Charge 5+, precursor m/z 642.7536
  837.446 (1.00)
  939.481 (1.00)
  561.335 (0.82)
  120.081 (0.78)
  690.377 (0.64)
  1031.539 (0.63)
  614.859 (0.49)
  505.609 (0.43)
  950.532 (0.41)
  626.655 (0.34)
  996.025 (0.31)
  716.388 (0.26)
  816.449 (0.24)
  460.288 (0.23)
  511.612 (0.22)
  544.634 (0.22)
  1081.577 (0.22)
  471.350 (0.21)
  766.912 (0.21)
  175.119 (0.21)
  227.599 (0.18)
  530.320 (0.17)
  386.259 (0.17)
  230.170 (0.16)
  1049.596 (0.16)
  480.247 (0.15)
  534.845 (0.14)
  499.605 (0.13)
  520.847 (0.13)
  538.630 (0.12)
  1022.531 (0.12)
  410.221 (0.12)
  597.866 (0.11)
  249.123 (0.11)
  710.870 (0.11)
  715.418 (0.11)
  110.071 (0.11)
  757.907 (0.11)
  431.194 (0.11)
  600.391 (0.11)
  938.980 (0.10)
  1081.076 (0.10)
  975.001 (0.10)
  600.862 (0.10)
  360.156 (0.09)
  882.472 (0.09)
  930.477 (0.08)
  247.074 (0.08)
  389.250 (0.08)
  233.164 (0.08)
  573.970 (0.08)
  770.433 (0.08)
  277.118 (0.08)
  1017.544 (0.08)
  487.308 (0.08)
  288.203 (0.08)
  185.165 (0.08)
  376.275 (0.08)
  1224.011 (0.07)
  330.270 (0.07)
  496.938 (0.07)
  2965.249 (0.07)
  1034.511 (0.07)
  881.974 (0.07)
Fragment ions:
| m/z | ion |
|---|---|
| 175.119 | y1 +R |
| 288.203 | y2 +L |
| 389.250 | y3 +T |
| 460.288 | y4 +A |
| 561.335 | y5 +T |
| 690.377 | y6 +E |
| 837.446 | y7 +F |
| 950.532 | y8 +L |
| 1049.596 | y9 +V |
| 471.350 | b2 +IK[TMT6plex] |
| 600.391 | b3 +E |
| 715.418 | b4 +D |
| 480.247 | b6^2+ +ED |
| 716.388 | b8^2+ +DK[TMT6plex] |
| 766.912 | b9^2+ +T |
| 511.612 | b9^3+ |
| 816.449 | b10^2+ +V |
| 544.634 | b10^3+ |
| 881.974 | b11^2+ +M |
| 939.481 | b12^2+ +D |
| 626.655 | b12^3+ |
| 996.025 | b13^2+ +L |
| 1031.539 | b14^2+ +A |
| 1081.076 | b15^2+ +V |
| 410.221 | y7-H2O^2+ |
| 757.907 | b9-H2O^2+ |
| 930.477 | b12-H2O^2+ |
| 1022.531 | b14-H2O^2+ |
| 247.074 | internal MD |
| 249.123 | internal FE-CO |
| 277.118 | internal FE |
| 360.156 | internal MDL |
| 431.194 | internal MDLA |
| 487.308 | internal K[TMT6plex]E |
| 120.081 | imm F |
| 230.170 | whole tag |
| 882.472 | b11^2+ isotope |
| 1081.577 | b15^2+ isotope |
Leading candidate: IK[TMT6plex]EDEDDK[TMT6plex]TVMDLAVVLFETATLR
Confidence: 99%
Not ruled out: none
Elemental formula: C136[13C]8H239N31[15N]2O46S
Precursor mass error: +0.3 ppm
Cleavages seen: 20 of 23
Protein match: Endoplasmin (Hsp90b1, P08113)
Residues the ladder does not order: I1-K2, E5-D6, D7-K8

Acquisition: Organism: Mus musculus. Recorded for this sample: strain: C57BL/6N; sex: male and female mixed in TMT set. Protease for the digest: trypsin. Mass spectrometer Orbitrap Exploris 240, fragmentation HCD.